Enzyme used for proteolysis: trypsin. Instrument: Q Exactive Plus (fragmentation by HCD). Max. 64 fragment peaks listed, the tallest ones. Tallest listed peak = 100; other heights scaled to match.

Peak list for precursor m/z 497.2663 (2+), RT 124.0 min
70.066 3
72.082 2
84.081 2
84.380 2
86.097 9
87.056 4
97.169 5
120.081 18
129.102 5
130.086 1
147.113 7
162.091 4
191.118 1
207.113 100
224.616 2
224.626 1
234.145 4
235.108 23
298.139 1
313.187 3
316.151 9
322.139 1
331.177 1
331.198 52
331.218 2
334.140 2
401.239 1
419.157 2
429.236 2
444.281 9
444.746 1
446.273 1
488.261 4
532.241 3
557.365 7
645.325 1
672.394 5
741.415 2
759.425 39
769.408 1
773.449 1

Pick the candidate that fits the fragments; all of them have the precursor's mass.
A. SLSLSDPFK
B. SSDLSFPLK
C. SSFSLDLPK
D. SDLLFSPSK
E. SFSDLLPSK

Option E. Per candidate, the matched b and y ions number 2 for A, 1 for B, 3 for C, 5 for D and 9 for E.

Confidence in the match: high
Assigned peaks: imm(P) 70.066; imm(K-NH3) 84.081; imm(L/I) 86.097; imm(F) 120.081; y1-H2O 129.102; y1-NH3 130.086; y1 147.113; a2 207.113; y2 234.145; b2 235.108; internal SDL-H2O 298.139; y3-H2O 313.187; internal SDL 316.151; b3 322.139; y3 331.198; b4-H2O 419.157; internal SDLL 429.236; y4 444.281; y8-H2O^2 444.746; p-H2O^2 488.261; b5-H2O 532.241; y5 557.365; b6-H2O 645.325; y6 672.394; y7-H2O 741.415; y7 759.425